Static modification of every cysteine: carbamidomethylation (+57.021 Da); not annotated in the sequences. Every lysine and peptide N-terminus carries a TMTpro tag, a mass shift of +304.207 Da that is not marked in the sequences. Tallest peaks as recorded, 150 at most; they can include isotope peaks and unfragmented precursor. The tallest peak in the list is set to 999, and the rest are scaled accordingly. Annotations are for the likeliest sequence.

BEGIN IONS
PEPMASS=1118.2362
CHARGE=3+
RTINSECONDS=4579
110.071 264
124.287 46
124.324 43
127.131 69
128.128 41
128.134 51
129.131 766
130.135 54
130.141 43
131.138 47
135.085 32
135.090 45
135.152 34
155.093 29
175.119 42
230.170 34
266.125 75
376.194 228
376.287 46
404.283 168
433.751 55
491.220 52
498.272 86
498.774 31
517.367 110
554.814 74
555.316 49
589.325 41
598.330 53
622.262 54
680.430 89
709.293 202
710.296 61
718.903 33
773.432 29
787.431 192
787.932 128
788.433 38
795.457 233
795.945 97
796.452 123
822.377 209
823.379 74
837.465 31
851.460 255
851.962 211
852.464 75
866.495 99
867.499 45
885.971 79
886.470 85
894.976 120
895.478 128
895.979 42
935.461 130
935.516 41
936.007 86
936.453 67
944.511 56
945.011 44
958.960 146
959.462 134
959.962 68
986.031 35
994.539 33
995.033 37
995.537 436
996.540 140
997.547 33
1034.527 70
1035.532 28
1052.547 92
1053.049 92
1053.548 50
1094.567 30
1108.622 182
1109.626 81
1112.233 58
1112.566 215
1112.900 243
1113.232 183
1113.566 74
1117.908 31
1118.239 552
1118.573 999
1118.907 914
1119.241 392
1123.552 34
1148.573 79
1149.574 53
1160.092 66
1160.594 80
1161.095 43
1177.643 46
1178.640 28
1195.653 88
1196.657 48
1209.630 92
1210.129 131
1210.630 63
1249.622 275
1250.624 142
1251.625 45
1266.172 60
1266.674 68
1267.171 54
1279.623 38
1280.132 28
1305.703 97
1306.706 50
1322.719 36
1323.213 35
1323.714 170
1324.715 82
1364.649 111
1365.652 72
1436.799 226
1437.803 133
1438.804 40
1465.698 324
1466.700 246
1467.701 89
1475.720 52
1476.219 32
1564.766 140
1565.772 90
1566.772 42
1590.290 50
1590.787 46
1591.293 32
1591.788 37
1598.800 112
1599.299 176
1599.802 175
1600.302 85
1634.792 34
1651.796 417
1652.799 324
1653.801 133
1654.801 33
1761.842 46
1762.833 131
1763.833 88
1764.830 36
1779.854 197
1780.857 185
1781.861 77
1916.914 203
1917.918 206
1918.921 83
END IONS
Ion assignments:
y1 +R 175.119
y3 +NS 376.194
y4 +D 491.220
y5 +M 622.262
y6 +S 709.293
y7 +L 822.377
y8 +I 935.461
y9 +V 1034.527
y10 +N 1148.573
y11 +T 1249.622
y12 +D 1364.649
y13 +T 1465.698
y14 +V 1564.766
y15 +S 1651.796
y16 +Q 1779.854
y17 +H 1916.914
y17^2 958.960
y23^2 1279.623
b1 +V 404.283
b2 +L 517.367
b3 +Y 680.430
b4 +D 795.457
b5 +A 866.495
b6 +E 995.537
b7 +I 1108.622
b8 +S 1195.653
b9 +Q 1323.714
b10 +I 1436.799
b11^2 +H 787.431
b12^2 +Q 851.460
b13^2 +S 894.976
b14^2 +V 944.511
b16^2 +TD 1052.547
b18^2 +TN 1160.092
b19^2 +V 1209.630
b20^2 +I 1266.172
b21^2 +L 1322.719
y16-H2O 1761.842
y16-NH3 1762.833
b8-H2O 1177.643
b9-H2O 1305.703
b13-H2O^2 885.971
b15-H2O^2 986.031
b17-NH3^2 1094.567
a1 376.287
prec-H2O^3 1112.233
prec-NH3^3 1112.566
prec^3 1118.239
internal HQ 266.125
H immonium 110.071
tag reporter 127.131
tag reporter 128.128
tag reporter 128.134
tag reporter 129.131
tag reporter 130.135
tag reporter 130.141
tag reporter 131.138
tag reporter 135.152
y6+i 710.296
b11^2+i 787.932
b11^2+2i 788.433
y7+i 823.379
b12^2+i 851.962
b12^2+2i 852.464
b5+i 867.499
b13-H2O^2+i 886.470
b13^2+i 895.478
b13^2+2i 895.979
b14^2+i 945.011
y17^2+i 959.462
y17^2+2i 959.962
b6+i 996.540
b6+2i 997.547
y9+i 1035.532
b16^2+i 1053.049
b16^2+2i 1053.548
b7+i 1109.626
prec-NH3^3+i 1112.900
prec-NH3^3+2i 1113.232
prec-NH3^3+3i 1113.566
prec^3+i 1118.573
prec^3+2i 1118.907
prec^3+3i 1119.241
y10+i 1149.574
b18^2+i 1160.594
b18^2+2i 1161.095
b8-H2O+i 1178.640
b8+i 1196.657
b19^2+i 1210.129
b19^2+2i 1210.630
y11+i 1250.624
y11+2i 1251.625
b20^2+i 1266.674
b20^2+2i 1267.171
y23^2+i 1280.132
b9-H2O+i 1306.706
b21^2+i 1323.213
b9+i 1324.715
y12+i 1365.652
b10+i 1437.803
b10+2i 1438.804
y13+i 1466.700
y13+2i 1467.701
y14+i 1565.772
y14+2i 1566.772
y15+i 1652.799
y15+2i 1653.801
y15+3i 1654.801
y16-NH3+i 1763.833
y16-NH3+2i 1764.830
y16+i 1780.857
y16+2i 1781.861
y17+i 1917.918
y17+2i 1918.921
Assignment: VLYDAEISQIHQSVTDTNVILSMDNSR
Certainty: 99%
Runners-up: none
Mass error: -2.2 ppm; Backbone bonds with an ion: 25 of 26; Source protein: Keratin, type II cytoskeletal 2 epidermal (KRT2, P35908); Protein's organism: Homo sapiens; Order taken from the database: N25-S26

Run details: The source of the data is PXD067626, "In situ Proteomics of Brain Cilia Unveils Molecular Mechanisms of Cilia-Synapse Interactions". The sample was prepared from Mus musculus. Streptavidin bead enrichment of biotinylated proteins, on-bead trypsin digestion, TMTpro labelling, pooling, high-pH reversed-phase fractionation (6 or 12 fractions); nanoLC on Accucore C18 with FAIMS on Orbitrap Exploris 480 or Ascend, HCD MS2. Conditions of this sample: extract: streptavidin-enriched biotinylated proteins. The protease used was trypsin. Method used for fragmentation: HCD.